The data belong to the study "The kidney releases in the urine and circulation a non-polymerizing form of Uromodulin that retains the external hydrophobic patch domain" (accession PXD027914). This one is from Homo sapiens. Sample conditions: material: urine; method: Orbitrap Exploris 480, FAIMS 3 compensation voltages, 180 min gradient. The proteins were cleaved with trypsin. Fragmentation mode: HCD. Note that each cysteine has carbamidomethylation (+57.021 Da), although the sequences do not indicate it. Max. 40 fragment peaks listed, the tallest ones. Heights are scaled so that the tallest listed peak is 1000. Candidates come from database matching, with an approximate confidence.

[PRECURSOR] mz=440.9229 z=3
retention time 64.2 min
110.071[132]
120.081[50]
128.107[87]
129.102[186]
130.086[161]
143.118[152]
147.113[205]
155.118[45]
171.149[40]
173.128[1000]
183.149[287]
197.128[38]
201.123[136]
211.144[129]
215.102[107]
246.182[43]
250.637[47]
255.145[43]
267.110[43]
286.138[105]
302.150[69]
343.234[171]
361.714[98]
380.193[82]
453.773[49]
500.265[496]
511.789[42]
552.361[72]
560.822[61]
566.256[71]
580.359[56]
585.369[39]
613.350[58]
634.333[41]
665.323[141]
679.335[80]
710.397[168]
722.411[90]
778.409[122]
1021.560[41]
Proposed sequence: TVVDALHEIPVK
Conf.: high, 99%
Also possible: none close
Mods: none
Theoretical neutral mass: 1319.7449 Da
Mass error: +1.5 ppm
Matched intensity: 61%
Protein: Insulin-like growth factor-binding protein 7 (IGFBP7, Q16270)
Neutral mass: 1319.747 Da
Peptide ends: one end was not made by the enzyme
Identified fragments: 110.071 = imm(H), 129.102 = y1-H2O, 130.086 = y1-NH3, 147.113 = y1, 173.128 = a2, 183.149 = internal IP-CO, 197.128 = internal PV, 201.123 = b2, 211.144 = internal IP, 215.102 = internal VD, 246.182 = y2, 267.110 = internal HE, 286.138 = internal VDA, 343.234 = y3, 361.714 = y6 2+, 380.193 = internal LHE, 453.773 = y8 2+, 560.822 = y10 2+, 1021.560 = y9